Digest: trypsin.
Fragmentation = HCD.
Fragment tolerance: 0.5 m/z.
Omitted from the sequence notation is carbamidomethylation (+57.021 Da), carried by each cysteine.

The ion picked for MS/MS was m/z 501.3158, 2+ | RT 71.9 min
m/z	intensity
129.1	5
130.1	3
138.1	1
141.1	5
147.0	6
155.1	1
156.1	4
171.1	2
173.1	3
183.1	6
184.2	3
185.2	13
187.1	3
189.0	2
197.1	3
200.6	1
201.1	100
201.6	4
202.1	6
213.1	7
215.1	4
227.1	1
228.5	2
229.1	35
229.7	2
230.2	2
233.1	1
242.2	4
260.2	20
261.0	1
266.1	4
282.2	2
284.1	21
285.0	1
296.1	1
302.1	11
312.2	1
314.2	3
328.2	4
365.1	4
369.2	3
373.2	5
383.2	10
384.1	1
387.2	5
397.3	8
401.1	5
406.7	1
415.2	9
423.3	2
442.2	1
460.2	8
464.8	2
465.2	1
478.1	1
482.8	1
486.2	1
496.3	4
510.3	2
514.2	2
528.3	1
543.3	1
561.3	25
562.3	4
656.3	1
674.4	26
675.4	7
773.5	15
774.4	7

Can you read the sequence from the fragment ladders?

For precursor m/z 501.3158 and charge 2+: neutral mass 1000.617 Da.

y ladder as read from the C-terminus, with water plus a proton (19.018) as the base:
y1 147.0: +128.0 = K/Q
y2 260.2: +113.2 = L/I
y3 373.2: +113.0 = L/I
y4 460.2: +87.0 = S
y5 561.3: +101.1 = T
y6 674.4: +113.1 = L/I
y7 773.5: +99.1 = V
Spacing between the final y ion and MH+: 228.1 = a gap consistent with D + L/I, or E + V, or M + P, or N + N

Start at 1.007 (a proton) and follow the b series from the N-terminus:
b2 229.1: +228.1 = a gap consistent with D + L/I, or E + V, or M + P, or N + N
b3 328.2: +99.1 = V

These singly charged ions give only part of the sequence: <gap 228.1>VLTSLL(K/Q). Mass does not tell L from I, so L stands for either.

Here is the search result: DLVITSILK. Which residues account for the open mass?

DL accounts for the 228.1 gap (calc. 228.111).
The whole peptide comes to 1000.617 Da, against 1000.617 measured.

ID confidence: confident
Matched peaks: y1-H2O at 129.1 | y1 at 147.0 | a2 at 201.1 | b2 at 229.1 | y2-H2O at 242.2 | y2 at 260.2 | b3 at 328.2 | y3 at 373.2 | y7²⁺ at 387.2 | y4 at 460.2 | y5 at 561.3 | y5 13C at 562.3 | y6 at 674.4 | y6 13C at 675.4 | y7 at 773.5 | y7 13C at 774.4